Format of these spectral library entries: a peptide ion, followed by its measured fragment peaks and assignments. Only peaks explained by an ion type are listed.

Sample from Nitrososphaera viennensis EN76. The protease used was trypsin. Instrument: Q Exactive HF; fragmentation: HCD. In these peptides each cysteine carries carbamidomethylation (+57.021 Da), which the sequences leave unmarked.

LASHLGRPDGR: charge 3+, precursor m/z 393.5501
157.133	39	a2
175.118	29	y1
185.128	18	b2
197.103	5	internal SH-CO
207.088	5	internal SH-H2O
215.114	5	y2-NH3
225.097	39	internal SH
232.140	77	y2
303.165	24	y8 3+
329.174	33	y6 2+
332.176	26	y9 3+
355.855	28	y10 3+
385.716	35	y7 2+
387.547	7	parent-H2O 3+
409.216	6	b4
444.218	11	y4
454.245	23	y8 2+
489.253	8	y9-NH3 2+
497.760	100	y9 2+
524.276	10	y10-H2O 2+
533.278	91	y10 2+
640.318	10	y6-NH3
753.395	9	y7-NH3
Confidence: high